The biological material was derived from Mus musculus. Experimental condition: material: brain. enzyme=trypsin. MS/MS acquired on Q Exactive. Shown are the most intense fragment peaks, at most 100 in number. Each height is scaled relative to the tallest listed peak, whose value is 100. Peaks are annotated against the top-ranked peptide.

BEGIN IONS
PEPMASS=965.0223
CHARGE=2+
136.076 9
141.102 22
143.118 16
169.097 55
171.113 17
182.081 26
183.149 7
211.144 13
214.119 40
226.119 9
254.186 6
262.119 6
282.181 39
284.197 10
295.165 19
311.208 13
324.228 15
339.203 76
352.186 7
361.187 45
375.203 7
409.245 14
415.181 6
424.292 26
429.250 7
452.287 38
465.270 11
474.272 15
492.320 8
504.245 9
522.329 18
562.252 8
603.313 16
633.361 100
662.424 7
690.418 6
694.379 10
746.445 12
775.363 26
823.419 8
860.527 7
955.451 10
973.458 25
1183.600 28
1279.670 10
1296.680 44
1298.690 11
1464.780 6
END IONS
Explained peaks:
m/z 182.081: y1 +Y
m/z 295.165: y2 +L
m/z 352.186: y3 +G
m/z 465.270: y4 +L
m/z 633.361: y6 +PA
m/z 746.445: y7 +L
m/z 214.119: b2 +VN
m/z 361.187: b3 +F
m/z 474.272: b4 +L
m/z 603.313: b5 +E
m/z 775.363: b7 +GD
m/z 973.458: b9 +PT
m/z 1183.600: b11 +PL
m/z 1296.680: b12 +L
m/z 1464.780: b14 +PA
m/z 955.451: b9-18
m/z 141.102: int(PA-28)
m/z 143.118: int(LG-28)
m/z 169.097: int(PA)
m/z 171.113: int(LG)
m/z 183.149: int(PL-28)
m/z 211.144: int(PL)
m/z 262.119: int(NF)
m/z 282.181: int(LPA)
m/z 284.197: int(LGL)
m/z 324.228: int(PLL)
m/z 339.203: int(PALG)
m/z 375.203: int(NFL)
m/z 409.245: int(PTPL)
m/z 415.181: int(LEGD)
m/z 452.287: int(PALGL)
m/z 492.320: int(PLLPA)
m/z 504.245: int(NFLE)
m/z 522.329: int(PTPLL)
m/z 136.076: imm Y
Top hit: VNFLEGDPTPLLPALGLY
Match probability: 0.99
Modified residues: none | Calculated mass: 1928.0295 Da | Intensity explained: 86% | Bond coverage: 12 of 17 | Protein: Potassium voltage-gated channel subfamily B member 1 (Kcnb1, Q03717) | Position in protein: 673-690 | Species: Mus musculus | Measured neutral mass: 1928.030 Da | Cleavage: one end was not made by the enzyme | Residues the ladder does not order: V1-N2, G6-D7, P8-T9, P10-L11, P13-A14